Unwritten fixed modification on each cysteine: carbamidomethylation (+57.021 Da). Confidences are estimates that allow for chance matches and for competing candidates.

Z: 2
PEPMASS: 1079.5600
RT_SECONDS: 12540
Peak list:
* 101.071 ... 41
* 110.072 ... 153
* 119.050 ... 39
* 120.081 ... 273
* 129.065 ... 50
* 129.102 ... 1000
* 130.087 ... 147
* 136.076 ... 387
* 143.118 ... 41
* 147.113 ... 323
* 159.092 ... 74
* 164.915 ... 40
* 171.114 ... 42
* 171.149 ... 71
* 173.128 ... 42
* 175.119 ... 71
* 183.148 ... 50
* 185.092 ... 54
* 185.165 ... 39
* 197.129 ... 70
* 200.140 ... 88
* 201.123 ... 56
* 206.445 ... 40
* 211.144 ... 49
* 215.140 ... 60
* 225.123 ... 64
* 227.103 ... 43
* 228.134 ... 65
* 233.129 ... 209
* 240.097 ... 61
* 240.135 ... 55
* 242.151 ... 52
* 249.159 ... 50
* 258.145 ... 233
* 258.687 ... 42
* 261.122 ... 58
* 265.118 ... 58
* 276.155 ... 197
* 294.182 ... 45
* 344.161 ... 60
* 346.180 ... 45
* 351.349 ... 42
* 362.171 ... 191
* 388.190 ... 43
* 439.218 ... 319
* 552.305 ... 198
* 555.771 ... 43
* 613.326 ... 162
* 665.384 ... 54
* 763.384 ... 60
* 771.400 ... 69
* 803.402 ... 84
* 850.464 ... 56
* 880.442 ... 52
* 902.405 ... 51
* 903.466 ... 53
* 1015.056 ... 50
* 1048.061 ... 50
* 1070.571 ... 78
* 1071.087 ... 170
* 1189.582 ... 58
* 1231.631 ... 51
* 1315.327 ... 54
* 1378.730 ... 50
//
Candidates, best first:
1. QIKPYTLM(ox)SMVANLLYEK: 55%
2. QIKPYTLMSM(ox)VANLLYEK: 30%
Positional isomers that this scan does not fully resolve.
Taxon: Homo sapiens
Neutral mass: 2157.105 Da
Assigned peaks (best match):
147.113	y1+
276.155	y2+
439.218	y3+
552.305	y4+
665.384	y5+
850.464	y7+
242.151	b2+
129.102	y1-H2O+
130.087	y1-NH3+
258.145	y2-H2O+
225.123	b2-NH3+
613.326	b5-NH3+
101.071	a1+
1070.571	precursor-H2O++
344.161	PYT-H2O internal
362.171	PYT internal
136.076	imm Y

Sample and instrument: organism=Homo sapiens. Conditions of this sample: material: primary fibroblasts; treatment: interleukin 1-beta; extract: cytoplasmic fraction; method: Q Exactive, data-dependent, label-free. Peptides were produced with trypsin as the protease. The experiment used HCD for fragmentation.